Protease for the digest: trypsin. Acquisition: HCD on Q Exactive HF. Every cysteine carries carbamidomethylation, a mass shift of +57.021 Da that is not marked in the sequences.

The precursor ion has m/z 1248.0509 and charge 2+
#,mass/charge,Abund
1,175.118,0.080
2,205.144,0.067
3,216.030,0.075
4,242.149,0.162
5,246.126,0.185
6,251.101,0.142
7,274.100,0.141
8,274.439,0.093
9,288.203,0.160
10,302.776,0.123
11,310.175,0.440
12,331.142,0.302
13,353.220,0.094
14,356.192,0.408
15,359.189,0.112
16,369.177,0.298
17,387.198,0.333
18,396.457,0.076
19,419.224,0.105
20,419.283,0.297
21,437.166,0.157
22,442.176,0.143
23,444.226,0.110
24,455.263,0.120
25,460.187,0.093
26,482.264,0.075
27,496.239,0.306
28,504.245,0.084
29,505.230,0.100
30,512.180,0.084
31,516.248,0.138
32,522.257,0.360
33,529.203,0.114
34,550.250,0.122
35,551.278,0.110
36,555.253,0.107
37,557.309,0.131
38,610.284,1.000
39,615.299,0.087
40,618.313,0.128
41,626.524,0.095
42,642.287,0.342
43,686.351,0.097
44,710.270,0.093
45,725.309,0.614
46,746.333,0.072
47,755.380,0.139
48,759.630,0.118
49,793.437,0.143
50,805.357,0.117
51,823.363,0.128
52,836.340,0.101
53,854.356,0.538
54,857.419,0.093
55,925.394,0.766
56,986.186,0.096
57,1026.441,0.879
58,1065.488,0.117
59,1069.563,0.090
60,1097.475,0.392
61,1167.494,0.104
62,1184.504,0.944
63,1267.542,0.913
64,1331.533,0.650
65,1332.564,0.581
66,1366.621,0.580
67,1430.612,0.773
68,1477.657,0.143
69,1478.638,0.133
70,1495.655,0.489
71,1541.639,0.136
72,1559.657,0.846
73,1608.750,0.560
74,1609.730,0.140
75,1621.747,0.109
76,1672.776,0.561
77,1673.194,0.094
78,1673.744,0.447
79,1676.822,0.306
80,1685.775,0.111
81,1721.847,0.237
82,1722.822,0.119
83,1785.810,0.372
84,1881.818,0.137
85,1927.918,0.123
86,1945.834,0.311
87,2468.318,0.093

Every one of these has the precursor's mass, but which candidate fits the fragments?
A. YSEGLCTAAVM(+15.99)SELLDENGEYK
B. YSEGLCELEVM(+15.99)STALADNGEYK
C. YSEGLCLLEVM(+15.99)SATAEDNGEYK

C, namely YSEGLCLLEVM(+15.99)SATAEDNGEYK.

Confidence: 99%
Explained peaks: 251.10 is b2, 274.10 is internal SEG, 310.18 is y2, 331.14 is internal GLC, 437.17 is b4, 444.23 is internal GLCL, 460.19 is internal EGLC, 496.24 is y4, 516.25 is internal CLLE, 522.26 is a5, 550.25 is b5, 610.28 is y5, 710.27 is b6, 725.31 is y6, 805.36 is b7-H2O, 823.36 is b7, 836.34 is y7-H2O, 854.36 is y7, 925.39 is y8, 1026.44 is y9, 1065.49 is b9, 1097.48 is y10, 1167.49 is y11-NH3, 1184.50 is y11, 1267.54 is y12-CH4SO, 1331.53 is y12, 1430.61 is y13, 1495.66 is y14-CH4SO, 1541.64 is y14-H2O, 1559.66 is y14, 1785.81 is y16, 1945.83 is y17